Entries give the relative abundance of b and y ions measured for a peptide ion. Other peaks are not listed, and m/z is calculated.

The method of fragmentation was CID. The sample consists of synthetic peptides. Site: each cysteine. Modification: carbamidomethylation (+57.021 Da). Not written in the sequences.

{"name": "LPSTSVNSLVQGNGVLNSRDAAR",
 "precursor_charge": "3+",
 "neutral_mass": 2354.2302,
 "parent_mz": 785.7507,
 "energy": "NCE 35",
 "peaks": [[246.1561, 6, "y2"], [298.1761, 40, "b3"], [317.1932, 210, "y3"], [338.1803, 24, "y6++"], [395.2017, 22, "y7++"], [399.2238, 82, "b4"], [432.2201, 27, "y4"], [451.7438, 31, "y8++"], [486.2558, 75, "b5"], [501.2780, 28, "y9++"], [529.7887, 817, "y10++"], [585.3243, 79, "b6"], [588.3212, 8, "y5"], [615.3209, 511, "y12++"], [679.3502, 730, "y13++"], [699.3672, 92, "b7"], [728.8844, 1000, "y14++"], [785.4265, 5, "y15++"], [789.3962, 2, "y7"], [899.4833, 59, "b9"], [902.4802, 23, "y8"], [962.5160, 65, "b19++"], [998.5517, 85, "b10"], [1001.5486, 25, "y9"], [1055.5480, 214, "b21++"], [1058.5702, 155, "y10"], [1091.0665, 10, "b22++"], [1126.6102, 46, "b11"], [1172.6130, 2, "y11"], [1183.6317, 13, "b12"], [1229.6345, 6, "y12"], [1297.6747, 11, "b13"], [1354.6962, 4, "b14"], [1357.6931, 4, "y13"], [1566.8486, 6, "b16"], [1680.8915, 7, "b17"]]}

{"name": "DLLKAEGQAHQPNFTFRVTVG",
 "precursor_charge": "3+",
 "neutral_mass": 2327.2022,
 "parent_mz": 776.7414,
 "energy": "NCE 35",
 "peaks": [[229.1183, 41, "b2"], [266.1661, 23, "y5++"], [271.1708, 4, "b5++"], [276.1554, 20, "y3"], [342.2024, 73, "b3"], [364.2029, 6, "b7++"], [375.2238, 16, "y4"], [390.2242, 14, "y7++"], [428.2322, 17, "b8++"], [470.2973, 58, "b4"], [531.3250, 93, "y5"], [532.2802, 259, "b10++"], [541.3344, 358, "b5"], [569.3062, 136, "y10++"], [596.3094, 838, "b11++"], [633.3355, 116, "y11++"], [670.3770, 136, "b6"], [678.3933, 157, "y6"], [701.8573, 336, "b13++"], [701.8649, 336, "y12++"], [727.3985, 143, "b7"], [737.3835, 214, "y13++"], [775.3915, 1, "b14++"], [779.4410, 37, "y7"], [801.4128, 57, "y14++"], [829.9235, 251, "y15++"], [855.4570, 60, "b8"], [894.4448, 280, "y16++"], [899.4496, 55, "b16++"], [926.4942, 193, "b9"], [926.5094, 193, "y8"], [929.9634, 956, "y17++"], [977.5001, 47, "b17++"], [994.0109, 223, "y18++"], [1040.5524, 69, "y9"], [1050.5529, 122, "y19++"], [1063.5531, 202, "b10"], [1077.5582, 45, "b19++"], [1127.0924, 12, "b20++"], [1137.6051, 1000, "y10"], [1191.6117, 104, "b11"], [1265.6637, 72, "y11"], [1288.6644, 2, "b12"], [1402.7074, 9, "b13"], [1402.7227, 9, "y12"], [1650.8235, 1, "b15"], [1658.8397, 1, "y15"]]}

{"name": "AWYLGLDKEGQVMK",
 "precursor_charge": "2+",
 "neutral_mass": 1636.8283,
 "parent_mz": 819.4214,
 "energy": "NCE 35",
 "peaks": [[258.1237, 210, "b2"], [278.1533, 80, "y2"], [377.2217, 78, "y3"], [410.2233, 6, "y7++"], [421.1870, 230, "b3"], [474.2529, 50, "b8++"], [505.2803, 33, "y4"], [524.2788, 18, "y9++"], [534.2711, 69, "b4"], [538.7742, 17, "b9++"], [552.7896, 67, "y10++"], [562.3018, 312, "y5"], [567.2849, 12, "b10++"], [591.2925, 98, "b5"], [609.3315, 153, "y11++"], [631.3142, 104, "b11++"], [680.8484, 47, "b12++"], [690.8632, 1000, "y12++"], [691.3444, 1000, "y6"], [704.3766, 127, "b6"], [746.3687, 36, "b13++"], [934.4662, 355, "y8"], [947.4985, 27, "b8"], [1047.5503, 247, "y9"], [1076.5411, 148, "b9"], [1104.5718, 999, "y10"], [1133.5626, 21, "b10"], [1217.6559, 293, "y11"], [1261.6212, 113, "b11"], [1360.6896, 152, "b12"], [1380.7191, 108, "y12"], [1491.7301, 108, "b13"], [1566.7985, 1, "y13"]]}

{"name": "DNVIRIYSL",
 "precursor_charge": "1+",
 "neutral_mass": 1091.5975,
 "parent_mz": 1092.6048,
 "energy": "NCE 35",
 "peaks": [[329.1456, 16, "b3"], [382.1973, 1, "y3"], [442.2296, 13, "b4"], [495.2813, 1, "y4"], [598.3307, 64, "b5"], [651.3824, 22, "y5"], [711.4148, 16, "b6"], [764.4665, 22, "y6"], [863.5349, 25, "y7"], [874.4781, 23, "b7"], [961.5101, 44, "b8"], [977.5778, 1000, "y8"]]}